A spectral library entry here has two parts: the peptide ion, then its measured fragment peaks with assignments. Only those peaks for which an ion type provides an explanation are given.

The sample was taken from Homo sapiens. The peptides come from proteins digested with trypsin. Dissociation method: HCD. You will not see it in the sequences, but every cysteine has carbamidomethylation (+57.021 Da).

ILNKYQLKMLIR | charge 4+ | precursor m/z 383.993
136.077 : 182 Y immonium, 175.120 : 285 y1, 199.182 : 399 a2, 288.205 : 206 y2, 292.131 : 162 YQ internal
401.291 : 419 y3, 436.264 : 352 y10+++, 442.777 : 66 y7-NH3++, 473.959 : 390 y11+++, 532.333 : 1000 y4
532.821 : 377 y8++, 596.871 : 539 y9++, 645.379 : 214 y10-NH3++, 653.894 : 435 y10++, 660.428 : 290 y5
773.511 : 327 y6, 901.573 : 433 y7, 1064.641 : 197 y8
P(correct): 99%

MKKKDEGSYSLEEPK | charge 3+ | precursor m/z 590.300
129.103 : 1000 y1-H2O, 136.076 : 249 Y immonium, 147.113 : 183 y1, 226.155 : 171 y2-H2O, 244.166 : 962 y2
260.141 : 63 b2, 355.197 : 213 y3-H2O, 452.732 : 65 b8++, 502.253 : 220 y4, 534.261 : 158 b9++
577.780 : 145 b10++, 584.287 : 208 parent-H2O+++, 584.627 : 345 parent-NH3+++, 615.334 : 324 y5, 625.317 : 110 b11-H2O++
698.835 : 115 b12++, 699.340 : 124 b12++ isotope, 702.369 : 685 y6, 755.372 : 449 y13++, 763.368 : 241 b13++
819.415 : 218 y14++, 819.916 : 249 y14++ isotope, 865.433 : 200 y7, 1009.483 : 72 y9
P(correct): 99%

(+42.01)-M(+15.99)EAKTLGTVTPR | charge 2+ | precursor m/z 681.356
175.118 : 44 y1, 190.053 : 575 b1, 200.140 : 77 AK internal, 255.097 : 177 b2-CH4SO, 272.172 : 221 y2
319.096 : 380 b2, 326.134 : 194 b3-CH4SO, 373.220 : 283 y3, 390.132 : 314 b3, 472.289 : 61 y4
619.277 : 67 b5, 630.357 : 781 y6, 743.446 : 367 y7, 844.489 : 1000 y8, 972.590 : 209 y9
1172.666 : 82 y11
P(correct): 99%